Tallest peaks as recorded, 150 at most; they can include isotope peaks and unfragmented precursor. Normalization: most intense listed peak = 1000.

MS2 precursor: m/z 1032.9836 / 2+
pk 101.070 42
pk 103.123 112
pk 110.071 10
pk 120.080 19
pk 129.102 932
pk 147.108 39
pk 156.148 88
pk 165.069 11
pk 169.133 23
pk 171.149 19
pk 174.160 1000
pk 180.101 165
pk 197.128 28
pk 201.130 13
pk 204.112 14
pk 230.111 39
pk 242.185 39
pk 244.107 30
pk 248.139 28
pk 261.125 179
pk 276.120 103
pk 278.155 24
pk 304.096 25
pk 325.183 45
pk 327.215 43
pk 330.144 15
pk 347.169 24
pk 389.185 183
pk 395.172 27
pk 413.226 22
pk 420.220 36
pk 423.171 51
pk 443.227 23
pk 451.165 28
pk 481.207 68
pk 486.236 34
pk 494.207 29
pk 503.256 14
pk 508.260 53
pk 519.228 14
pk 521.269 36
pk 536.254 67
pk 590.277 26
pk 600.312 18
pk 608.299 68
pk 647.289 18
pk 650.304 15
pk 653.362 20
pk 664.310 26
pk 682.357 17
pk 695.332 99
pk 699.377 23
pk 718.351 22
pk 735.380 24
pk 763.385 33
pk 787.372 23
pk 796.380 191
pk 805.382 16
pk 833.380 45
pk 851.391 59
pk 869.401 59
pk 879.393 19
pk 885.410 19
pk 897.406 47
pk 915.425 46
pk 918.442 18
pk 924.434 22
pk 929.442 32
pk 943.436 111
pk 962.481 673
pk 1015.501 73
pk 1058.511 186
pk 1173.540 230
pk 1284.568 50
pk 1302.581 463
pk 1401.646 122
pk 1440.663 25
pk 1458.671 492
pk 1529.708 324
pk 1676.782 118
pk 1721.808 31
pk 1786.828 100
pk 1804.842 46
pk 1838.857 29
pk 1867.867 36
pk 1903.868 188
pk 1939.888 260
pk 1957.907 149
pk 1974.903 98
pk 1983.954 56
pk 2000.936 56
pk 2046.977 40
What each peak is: y4 420.22; y5 +T 521.27; y6 +S 608.30; y7 +S 695.33; y8 +T 796.38; y10 +VY 1058.51; y11 +D 1173.54; y12 +E 1302.58; y13 +V 1401.65; y14 +G 1458.67; y15 +A 1529.71; y16 +F 1676.78; y17 +Q 1804.84; b2 +LM[+15.9949] 261.13; b3 +Q 389.19; b4 +F 536.25; b6 +AG 664.31; b7 +V 763.39; y5-H2O 503.26; y12-H2O 1284.57; y17-H2O 1786.83; b2-CH4SO 197.13; b4-NH3 519.23; b6-CH4SO 600.31; b6-NH3 647.29; a4 508.26; TSS internal 276.12; QFA internal 347.17; M[+15.9949]QF internal 423.17; M[+15.9949]QFA internal 494.21; imm(Q) 101.07; imm(F) 120.08
Call: LM[+15.9949]QFAGVEDVYTSSTGSTR
Probability correct: 0.99
Also possible: none found
Mods: oxidation on M2
Monoisotopic mass: 2063.9470 Da
Error: +2.7 ppm
Share of listed intensity explained: 40%
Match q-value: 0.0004
Observed mass: 2063.953 Da
Order not fixed by the main ion series: L1-M2, V10-Y11, G16-R19

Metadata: The proteins had been digested by trypsin.